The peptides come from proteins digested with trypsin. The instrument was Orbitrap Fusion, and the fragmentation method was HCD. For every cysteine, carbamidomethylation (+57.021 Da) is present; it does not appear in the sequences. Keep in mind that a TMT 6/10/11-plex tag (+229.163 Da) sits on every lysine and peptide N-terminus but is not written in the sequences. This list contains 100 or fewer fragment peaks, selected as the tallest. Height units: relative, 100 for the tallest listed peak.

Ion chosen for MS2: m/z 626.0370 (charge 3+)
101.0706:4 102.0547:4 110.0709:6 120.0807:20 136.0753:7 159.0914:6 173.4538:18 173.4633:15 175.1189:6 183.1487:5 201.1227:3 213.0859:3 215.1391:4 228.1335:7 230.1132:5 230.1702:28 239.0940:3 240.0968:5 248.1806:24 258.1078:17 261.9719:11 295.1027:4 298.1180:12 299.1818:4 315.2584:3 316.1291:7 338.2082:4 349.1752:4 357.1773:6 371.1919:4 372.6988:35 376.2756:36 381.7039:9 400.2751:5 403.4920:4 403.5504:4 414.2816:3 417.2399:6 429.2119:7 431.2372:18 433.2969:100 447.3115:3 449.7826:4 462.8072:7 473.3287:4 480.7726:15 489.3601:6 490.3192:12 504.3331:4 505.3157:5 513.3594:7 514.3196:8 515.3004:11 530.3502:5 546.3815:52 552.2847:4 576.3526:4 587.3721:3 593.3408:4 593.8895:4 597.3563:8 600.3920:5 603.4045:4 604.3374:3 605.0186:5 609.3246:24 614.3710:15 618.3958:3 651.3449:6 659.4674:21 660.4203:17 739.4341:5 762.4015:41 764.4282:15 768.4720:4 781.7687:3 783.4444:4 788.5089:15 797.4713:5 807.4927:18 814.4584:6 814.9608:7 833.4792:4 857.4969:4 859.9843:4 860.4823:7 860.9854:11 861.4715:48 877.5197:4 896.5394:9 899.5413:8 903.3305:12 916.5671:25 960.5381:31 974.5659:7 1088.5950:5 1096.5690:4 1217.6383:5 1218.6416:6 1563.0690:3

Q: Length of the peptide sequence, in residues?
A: 13 residues long.

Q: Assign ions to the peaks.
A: 101.0706 -> imm Q | 102.0547 -> imm E | 230.1702 -> intact tag | 357.1773 -> internal-VQE | 371.1919 -> internal-QEL | 376.2756 -> y1 | 433.2969 -> y2 | 449.7826 -> y6-H2O++ | 514.3196 -> b3 | 546.3815 -> y3 | 597.3563 -> b4-H2O | 659.4674 -> y4 | 762.4015 -> b5 | 788.5089 -> y5 | 797.4713 -> b6-CH4SO | 833.4792 -> a6 | 861.4715 -> b6 | 896.5394 -> b7-CH4SO | 899.5413 -> y6-NH3 | 916.5671 -> y6 | 960.5381 -> b7 | 1088.5950 -> b8 | 1217.6383 -> b9 | 1218.6416 -> b9 isotope

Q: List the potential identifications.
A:
1) NGLTM[Oxidation]VVQELLGK (0.99)

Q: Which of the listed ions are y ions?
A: y1, y2, y3, y4, y5 and y6.